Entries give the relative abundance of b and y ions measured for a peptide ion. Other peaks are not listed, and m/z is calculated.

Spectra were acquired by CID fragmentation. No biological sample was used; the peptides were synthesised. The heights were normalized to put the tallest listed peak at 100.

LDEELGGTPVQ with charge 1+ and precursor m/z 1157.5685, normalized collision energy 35
x 343.198; height 5; annotation y3
x 444.245; height 6; annotation y4
x 487.203; height 2; annotation b4
x 558.288; height 7; annotation y6
x 671.372; height 16; annotation y7
x 800.415; height 5; annotation y8
x 815.378; height 100; annotation b8
x 912.431; height 1; annotation b9
x 929.457; height 4; annotation y9
x 1011.499; height 52; annotation b10
x 1044.484; height 1; annotation y10

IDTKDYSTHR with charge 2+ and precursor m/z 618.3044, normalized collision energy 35
x 312.178; height 2; annotation y2
x 330.166; height 1; annotation b3
x 413.226; height 3; annotation y3
x 453.725; height 8; annotation y7 2+
x 458.261; height 2; annotation b4
x 500.258; height 7; annotation y4
x 504.249; height 100; annotation y8 2+
x 561.762; height 8; annotation y9 2+
x 573.288; height 7; annotation b5
x 663.321; height 18; annotation y5
x 736.351; height 2; annotation b6
x 778.348; height 32; annotation y6
x 906.443; height 3; annotation y7
x 1007.490; height 2; annotation y8
x 1061.490; height 3; annotation b9

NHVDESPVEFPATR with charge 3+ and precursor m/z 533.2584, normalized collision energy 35
x 222.632; height 19; annotation y4 2+
x 276.167; height 3; annotation y2
x 296.166; height 17; annotation y5 2+
x 347.204; height 8; annotation y3
x 360.687; height 8; annotation y6 2+
x 390.170; height 36; annotation b7 2+
x 439.704; height 33; annotation b8 2+
x 444.257; height 100; annotation y4
x 458.748; height 45; annotation y8 2+
x 466.204; height 1; annotation b4
x 502.264; height 3; annotation y9 2+
x 504.225; height 60; annotation b9 2+
x 577.759; height 50; annotation b10 2+
x 591.325; height 61; annotation y5
x 595.247; height 5; annotation b5
x 626.286; height 6; annotation b11 2+
x 661.804; height 2; annotation b12 2+
x 682.279; height 33; annotation b6
x 712.328; height 2; annotation b13 2+
x 720.367; height 52; annotation y6
x 779.332; height 1; annotation b7
x 819.436; height 5; annotation y7
x 878.400; height 17; annotation b8
x 1007.443; height 23; annotation b9
x 1154.511; height 4; annotation b10

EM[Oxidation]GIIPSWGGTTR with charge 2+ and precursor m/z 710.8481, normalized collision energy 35
x 431.214; height 2; annotation y8 2+
x 447.191; height 5; annotation b4
x 487.756; height 2; annotation y9 2+
x 491.257; height 5; annotation y5
x 560.275; height 13; annotation b5
x 677.337; height 2; annotation y6
x 764.369; height 1; annotation y7
x 861.421; height 100; annotation y8
x 930.439; height 1; annotation b8
x 974.505; height 21; annotation y9
x 1144.611; height 4; annotation y11
x 1145.530; height 2; annotation b11

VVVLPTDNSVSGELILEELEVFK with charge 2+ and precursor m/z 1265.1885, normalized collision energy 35
x 393.250; height 1; annotation y3
x 411.297; height 3; annotation b4
x 522.292; height 2; annotation y4
x 635.376; height 2; annotation y5
x 724.424; height 2; annotation b7
x 764.419; height 6; annotation y6
x 838.467; height 1; annotation b8
x 893.461; height 9; annotation y7
x 925.499; height 3; annotation b9
x 1006.546; height 27; annotation y8
x 1024.567; height 7; annotation b10
x 1060.044; height 100; annotation y19 2+
x 1111.599; height 2; annotation b11
x 1116.586; height 73; annotation y20 2+
x 1119.630; height 10; annotation y9
x 1166.120; height 9; annotation y21 2+
x 1168.621; height 1; annotation b12
x 1232.714; height 8; annotation y10
x 1297.663; height 3; annotation b13
x 1361.756; height 3; annotation y11
x 1410.747; height 5; annotation b14
x 1418.778; height 12; annotation y12
x 1505.810; height 35; annotation y13
x 1523.832; height 8; annotation b15
x 1604.878; height 8; annotation y14
x 1636.916; height 4; annotation b16
x 1691.910; height 7; annotation y15
x 1765.958; height 3; annotation b17
x 1805.953; height 7; annotation y16
x 1895.001; height 1; annotation b18
x 1920.980; height 2; annotation y17

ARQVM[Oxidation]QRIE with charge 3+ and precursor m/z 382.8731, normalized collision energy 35
x 148.060; height 12; annotation y1
x 228.146; height 7; annotation b2
x 261.145; height 12; annotation y2
x 273.156; height 3; annotation y4 2+
x 301.658; height 47; annotation b5 2+
x 346.673; height 31; annotation y5 2+
x 356.204; height 38; annotation b3
x 365.687; height 5; annotation b6 2+
x 396.208; height 7; annotation y6 2+
x 417.246; height 12; annotation y3
x 443.737; height 28; annotation b7 2+
x 455.272; height 30; annotation b4
x 460.237; height 3; annotation y7 2+
x 500.279; height 100; annotation b8 2+
x 538.287; height 4; annotation y8 2+
x 545.304; height 74; annotation y4
x 602.308; height 3; annotation b5
x 692.340; height 12; annotation y5

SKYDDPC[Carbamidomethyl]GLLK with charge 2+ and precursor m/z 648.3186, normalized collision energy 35
x 216.134; height 10; annotation b2
x 260.197; height 3; annotation y2
x 344.197; height 2; annotation y6 2+
x 379.198; height 8; annotation b3
x 430.302; height 3; annotation y4
x 494.225; height 14; annotation b4
x 518.724; height 1; annotation b9 2+
x 575.266; height 2; annotation b10 2+
x 590.333; height 1; annotation y5
x 604.803; height 3; annotation y10 2+
x 609.251; height 62; annotation b5
x 687.386; height 100; annotation y6
x 802.413; height 19; annotation y7
x 866.335; height 2; annotation b7
x 917.440; height 25; annotation y8
x 1036.440; height 8; annotation b9
x 1080.503; height 61; annotation y9
x 1149.525; height 9; annotation b10